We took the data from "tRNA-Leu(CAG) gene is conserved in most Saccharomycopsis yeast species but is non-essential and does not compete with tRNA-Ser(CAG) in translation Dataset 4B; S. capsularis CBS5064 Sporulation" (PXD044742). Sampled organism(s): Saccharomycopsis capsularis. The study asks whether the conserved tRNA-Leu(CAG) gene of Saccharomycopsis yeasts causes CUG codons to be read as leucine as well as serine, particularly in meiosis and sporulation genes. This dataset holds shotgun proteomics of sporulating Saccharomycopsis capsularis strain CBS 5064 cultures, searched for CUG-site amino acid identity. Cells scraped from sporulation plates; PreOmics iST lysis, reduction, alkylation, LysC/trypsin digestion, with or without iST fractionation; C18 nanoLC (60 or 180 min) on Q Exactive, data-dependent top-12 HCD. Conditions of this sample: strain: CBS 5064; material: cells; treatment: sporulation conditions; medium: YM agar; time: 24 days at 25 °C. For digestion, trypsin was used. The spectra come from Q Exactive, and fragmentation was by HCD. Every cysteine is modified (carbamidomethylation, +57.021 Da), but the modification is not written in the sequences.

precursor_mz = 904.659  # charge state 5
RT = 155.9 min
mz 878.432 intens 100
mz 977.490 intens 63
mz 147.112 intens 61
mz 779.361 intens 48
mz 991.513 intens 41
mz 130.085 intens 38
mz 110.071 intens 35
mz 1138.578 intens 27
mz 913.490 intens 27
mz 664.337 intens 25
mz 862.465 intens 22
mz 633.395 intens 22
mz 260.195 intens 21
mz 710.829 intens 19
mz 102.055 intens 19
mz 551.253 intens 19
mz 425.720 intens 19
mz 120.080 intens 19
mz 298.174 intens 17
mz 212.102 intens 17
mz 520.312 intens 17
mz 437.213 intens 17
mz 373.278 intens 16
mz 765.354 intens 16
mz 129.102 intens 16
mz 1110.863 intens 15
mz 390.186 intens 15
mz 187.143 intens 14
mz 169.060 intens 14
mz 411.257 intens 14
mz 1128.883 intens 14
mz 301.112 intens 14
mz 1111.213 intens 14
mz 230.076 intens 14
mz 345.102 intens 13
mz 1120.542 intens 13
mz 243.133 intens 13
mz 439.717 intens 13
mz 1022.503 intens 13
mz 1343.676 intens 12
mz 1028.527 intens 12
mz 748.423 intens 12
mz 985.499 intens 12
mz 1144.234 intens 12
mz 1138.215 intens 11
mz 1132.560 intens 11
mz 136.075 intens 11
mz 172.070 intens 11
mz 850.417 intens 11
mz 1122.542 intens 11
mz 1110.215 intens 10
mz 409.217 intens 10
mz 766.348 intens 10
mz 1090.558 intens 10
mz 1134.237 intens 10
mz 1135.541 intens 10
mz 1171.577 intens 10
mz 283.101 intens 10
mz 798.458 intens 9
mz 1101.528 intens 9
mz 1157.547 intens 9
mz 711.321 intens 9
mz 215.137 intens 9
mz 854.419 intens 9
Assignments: no ion series assigned
Putative IDs: no reliable match
Observed mass: 4518.259 Da